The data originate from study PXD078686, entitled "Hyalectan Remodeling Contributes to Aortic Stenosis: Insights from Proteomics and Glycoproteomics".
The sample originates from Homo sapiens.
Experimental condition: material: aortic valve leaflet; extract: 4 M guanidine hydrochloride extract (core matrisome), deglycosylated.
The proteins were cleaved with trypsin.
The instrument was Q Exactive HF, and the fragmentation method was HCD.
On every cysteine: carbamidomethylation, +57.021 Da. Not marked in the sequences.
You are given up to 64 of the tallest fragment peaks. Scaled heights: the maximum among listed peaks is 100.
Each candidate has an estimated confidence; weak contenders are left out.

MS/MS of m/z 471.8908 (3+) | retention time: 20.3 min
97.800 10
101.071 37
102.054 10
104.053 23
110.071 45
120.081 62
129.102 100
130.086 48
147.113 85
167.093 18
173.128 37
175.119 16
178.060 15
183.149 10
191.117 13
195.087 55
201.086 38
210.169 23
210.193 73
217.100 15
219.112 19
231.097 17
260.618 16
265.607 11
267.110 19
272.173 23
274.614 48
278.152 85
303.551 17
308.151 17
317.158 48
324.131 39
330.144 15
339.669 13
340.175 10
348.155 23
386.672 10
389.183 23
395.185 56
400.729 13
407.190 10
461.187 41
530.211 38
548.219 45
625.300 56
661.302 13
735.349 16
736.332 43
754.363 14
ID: GHEHSIQFAEMK [0.99]
Modifications: none
Intensity explained: 76%
Bonds covered: 9 of 11
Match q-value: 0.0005
Species: Homo sapiens
Precursor neutral mass: 1412.651 Da
Residues the ladder does not order: G1-H2, F8-A9
Explained peaks: 129.102: y1-18; 278.152: y2; 147.113: y1; 120.081: imm. F; 395.185: b7^2; 625.300: y5; 195.087: b2; 130.086: y1-17; 274.614: b5^2; 110.071: imm. H; 548.219: b5; 736.332: y6-17; 461.187: b4; 324.131: b3; 201.086: AE internal; 530.211: b5-18; 101.071: imm. Q; 348.155: FAE internal; 389.183: y3-18; 104.053: imm. M; 219.112: FA internal; 267.110: HE internal; 167.093: a2; 231.097: b4^2; 735.349: y6-18; 330.144: FAE-18 internal; 661.302: b6; 191.117: FA-28 internal; 265.607: b5-18^2; 102.054: imm. E; 407.190: y3; 386.672: b7-17^2